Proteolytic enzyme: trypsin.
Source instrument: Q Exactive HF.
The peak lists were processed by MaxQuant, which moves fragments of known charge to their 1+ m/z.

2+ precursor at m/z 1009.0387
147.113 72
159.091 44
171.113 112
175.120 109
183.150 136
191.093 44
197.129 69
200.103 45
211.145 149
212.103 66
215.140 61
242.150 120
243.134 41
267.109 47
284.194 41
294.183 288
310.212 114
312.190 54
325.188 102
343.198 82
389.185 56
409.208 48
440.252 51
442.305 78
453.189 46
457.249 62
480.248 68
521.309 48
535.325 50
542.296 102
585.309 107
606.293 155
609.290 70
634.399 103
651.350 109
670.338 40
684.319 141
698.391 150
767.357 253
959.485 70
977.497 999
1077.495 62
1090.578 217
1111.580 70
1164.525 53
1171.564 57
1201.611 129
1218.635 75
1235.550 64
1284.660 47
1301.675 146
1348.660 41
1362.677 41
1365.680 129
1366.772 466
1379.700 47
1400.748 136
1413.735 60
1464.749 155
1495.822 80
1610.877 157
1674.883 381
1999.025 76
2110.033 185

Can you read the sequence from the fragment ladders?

Neutral precursor mass: 2016.063 Da, from m/z 1009.0387 at charge 2+.

In the y series, reading runs from the C-terminus and begins at water plus a proton (19.018):
y1 147.113: +128.095 = K
y2 294.183: +147.070 = F
y3 409.208: +115.025 = D
y4 480.248: +71.040 = A
y5 609.290: +129.042 = E
y7 767.357: +158.067 = a gap that may be A + S, or G + T (this step gives no order)
y9 977.497: +210.140 = a gap that may be L/I + P (this step gives no order)
y10 1090.578: +113.081 = L/I
y11 1218.635: +128.057 = Q
y12 1365.680: +147.045 = M(+15.99)
y13 1464.749: +99.069 = V
y15 1674.883: +210.134 = a gap that may be L/I + P (this step gives no order)
Spacing between the final y ion and MH+: 342.19 = a gap that may be R + W (this step gives no order)

Beginning at a proton (1.007), read the b ions from the N-terminus:
b2 171.113: +170.106 = a gap that may be A + V, or G + L/I (this step gives no order)
b3 242.150: +71.037 = A
b4 343.198: +101.048 = T
b5 440.252: +97.054 = P

b 440.252 plus y 1464.749 differs from the neutral mass plus two protons by 113.08 = L/I

Combined: {170.106}ATPLVM[Oxidation]QL{210.140}{158.067}EADFK. These steps give only the mass of each gap. I and L are not distinguished.

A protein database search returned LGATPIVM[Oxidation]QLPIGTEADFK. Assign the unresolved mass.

LG weighs 170.106, for the gap of 170.106.
PI weighs 210.137, for the gap of 210.140.
GT weighs 158.069, for the gap of 158.067.
Total: 2016.060 Da calculated, 2016.063 Da from the precursor.

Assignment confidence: 99%
Fragment assignments: 147.11: y1, 294.18: y2, 409.21: y3, 480.25: y4, 609.29: y5, 767.36: y7, 977.50: y9, 1090.58: y10, 1218.64: y11, 1365.68: y12, 1464.75: y13, 1674.88: y15, 171.11: b2, 242.15: b3, 343.20: b4, 440.25: b5, 959.49: y9-H2O, 1201.61: y11-NH3, 1301.68: y12-CH4SO, 1348.66: y12-NH3, 1400.75: y13-CH4SO, 1610.88: y15-CH4SO, 325.19: b4-H2O, 535.33: b6-H2O, 634.40: b7-H2O, 183.15: internal PI-CO, 211.15: internal PI, 310.21: internal PIV, 389.19: internal M[Oxidation]QL, 457.25: internal PIVM[Oxidation], 585.31: internal PIVM[Oxidation]Q, 698.39: internal PIVM[Oxidation]QL